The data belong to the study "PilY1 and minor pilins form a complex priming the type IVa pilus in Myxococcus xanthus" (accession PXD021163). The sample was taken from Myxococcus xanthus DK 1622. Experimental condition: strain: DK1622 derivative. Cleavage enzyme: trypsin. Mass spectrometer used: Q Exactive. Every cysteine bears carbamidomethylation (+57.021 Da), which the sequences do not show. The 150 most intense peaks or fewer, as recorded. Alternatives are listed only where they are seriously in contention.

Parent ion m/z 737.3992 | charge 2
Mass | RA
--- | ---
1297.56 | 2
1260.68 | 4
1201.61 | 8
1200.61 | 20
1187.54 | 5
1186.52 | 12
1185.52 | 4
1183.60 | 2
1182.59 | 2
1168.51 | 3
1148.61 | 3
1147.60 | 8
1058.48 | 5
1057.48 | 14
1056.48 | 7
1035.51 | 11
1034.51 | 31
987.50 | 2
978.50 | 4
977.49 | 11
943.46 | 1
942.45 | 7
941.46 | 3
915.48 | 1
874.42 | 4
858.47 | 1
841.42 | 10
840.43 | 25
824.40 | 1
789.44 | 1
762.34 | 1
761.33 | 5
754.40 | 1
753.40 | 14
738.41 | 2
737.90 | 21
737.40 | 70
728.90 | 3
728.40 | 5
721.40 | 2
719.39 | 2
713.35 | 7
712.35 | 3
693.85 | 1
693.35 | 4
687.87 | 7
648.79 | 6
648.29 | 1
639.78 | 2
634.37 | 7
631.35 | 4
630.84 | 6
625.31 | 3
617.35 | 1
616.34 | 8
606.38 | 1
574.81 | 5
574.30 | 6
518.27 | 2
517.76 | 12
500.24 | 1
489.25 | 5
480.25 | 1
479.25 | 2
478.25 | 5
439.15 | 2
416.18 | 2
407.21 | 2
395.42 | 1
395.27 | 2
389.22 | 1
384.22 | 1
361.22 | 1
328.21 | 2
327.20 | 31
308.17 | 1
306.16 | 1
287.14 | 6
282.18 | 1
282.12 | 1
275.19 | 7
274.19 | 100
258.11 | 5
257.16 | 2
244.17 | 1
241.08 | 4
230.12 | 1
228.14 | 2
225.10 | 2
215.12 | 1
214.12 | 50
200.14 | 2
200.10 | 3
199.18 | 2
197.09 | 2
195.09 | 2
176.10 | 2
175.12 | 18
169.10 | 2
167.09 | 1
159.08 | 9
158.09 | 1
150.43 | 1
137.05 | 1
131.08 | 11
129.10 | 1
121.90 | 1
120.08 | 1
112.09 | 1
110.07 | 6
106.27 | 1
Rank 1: VNLIGHSHGGLDVR [99%]
Calculated mass: 1472.7848 Da | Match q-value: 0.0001 | Protein: Lactonizing lipase (MXAN_5522, Q1D108) | Protein positions: 112-125 | Neutral mass: 1472.784 Da
Fragment annotation:
110.07: immonium H
112.09: immonium R-NH3
158.09: y1-NH3
167.09: internal GH-CO
175.12: y1
195.09: internal GH
197.09: b2-NH3
200.14: internal NL-CO
214.12: b2
215.12: b2 13C
225.10: internal HS
228.14: internal NL
257.16: y2-NH3
274.19: y2
275.19: y2 13C
282.12: internal GHS
308.17: internal IGH
327.20: b3
328.21: b3 13C
389.22: y3
478.25: b10-NH3^2
480.25: y9-H2O^2
489.25: y9^2
517.76: y10^2
518.27: y10^2 13C
574.30: y11^2
574.81: y11^2 13C
606.38: a6
616.34: y6
617.35: y6 13C
630.84: y12^2
631.35: y12^2 13C
634.37: b6
687.87: y13^2
721.40: b7
728.40: parent-H2O^2
728.90: parent-H2O^2 13C
737.40: parent^2
737.90: parent^2 13C
738.41: parent^2 13C2
753.40: y7
754.40: y7 13C
840.43: y8
841.42: b8-NH3
858.47: b8
915.48: b9
977.49: y9
978.50: y9 13C
1034.51: y10
1035.51: y10 13C
1147.60: y11
1148.61: y11 13C
1182.59: b12-H2O
1183.60: b12-NH3
1200.61: b12
1201.61: b12 13C
1260.68: y12